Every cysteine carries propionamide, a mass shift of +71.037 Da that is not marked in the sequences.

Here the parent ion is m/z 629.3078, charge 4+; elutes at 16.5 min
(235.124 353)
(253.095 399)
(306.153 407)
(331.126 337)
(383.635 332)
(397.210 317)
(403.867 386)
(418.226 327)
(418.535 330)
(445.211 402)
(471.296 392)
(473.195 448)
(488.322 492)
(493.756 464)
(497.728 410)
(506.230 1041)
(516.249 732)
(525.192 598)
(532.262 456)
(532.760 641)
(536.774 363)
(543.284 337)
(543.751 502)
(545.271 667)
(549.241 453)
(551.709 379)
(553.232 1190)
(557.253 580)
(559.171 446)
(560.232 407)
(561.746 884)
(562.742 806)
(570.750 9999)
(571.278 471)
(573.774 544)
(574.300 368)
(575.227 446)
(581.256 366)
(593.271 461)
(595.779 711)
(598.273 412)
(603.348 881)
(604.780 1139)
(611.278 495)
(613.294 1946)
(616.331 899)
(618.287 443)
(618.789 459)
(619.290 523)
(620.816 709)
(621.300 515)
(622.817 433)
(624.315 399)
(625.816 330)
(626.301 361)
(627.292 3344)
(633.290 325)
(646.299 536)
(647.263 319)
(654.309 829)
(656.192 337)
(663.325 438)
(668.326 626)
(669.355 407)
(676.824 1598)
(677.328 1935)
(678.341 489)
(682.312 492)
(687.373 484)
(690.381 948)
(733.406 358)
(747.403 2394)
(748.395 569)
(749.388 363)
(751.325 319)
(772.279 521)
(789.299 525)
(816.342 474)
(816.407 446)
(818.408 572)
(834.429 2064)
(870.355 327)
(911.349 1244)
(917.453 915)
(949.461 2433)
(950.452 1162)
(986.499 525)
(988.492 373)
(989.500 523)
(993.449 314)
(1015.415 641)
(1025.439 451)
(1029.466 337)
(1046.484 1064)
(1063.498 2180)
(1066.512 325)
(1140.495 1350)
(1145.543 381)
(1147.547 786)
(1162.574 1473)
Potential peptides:
  TKDEHAQSNEIVVNDSGSDNVKK | 99%
Mods: none
Chemical formula: C102H168N32O42
Calculated monoisotopic mass: 2513.1994 Da
Error: +1.1 ppm
Bonds covered: 13 of 22
Protein: Ankyrin-3 (ANK3, Q12955)
Stretches of unproven order: T1-H5, Q7-N9, N20-K23
Ion assignments:
  488.322 y4
  603.348 y5
  690.381 y6
  747.403 y7
  834.429 y8
  949.461 y9
  1063.498 y10
  532.262 y10++
  1162.574 y11
  611.278 b5
  682.312 b6
  506.230 b9++
  1140.495 b10
  570.750 b10++
  627.292 b11++
  418.535 b11+++
  676.824 b12++
  471.296 y4-NH3
  1046.484 y10-NH3
  1145.543 y11-NH3
  622.817 y12-NH3++
  593.271 b5-H2O
  993.449 b9-H2O
  561.746 b10-H2O++
  618.287 b11-H2O++
  618.789 b11-NH3++
  331.126 internal-SNE
  619.290 b11-NH3++ 13C
  677.328 b12++ 13C

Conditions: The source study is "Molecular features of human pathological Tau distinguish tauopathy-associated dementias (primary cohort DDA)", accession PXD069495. Organism(s): Homo sapiens. Recorded for this sample: material: cerebral cortex; clinical group: chronic traumatic encephalopathy; extract: sarkosyl-insoluble fraction. The proteins were cleaved with trypsin. Measurements were performed with timsTOF Pro as the instrument.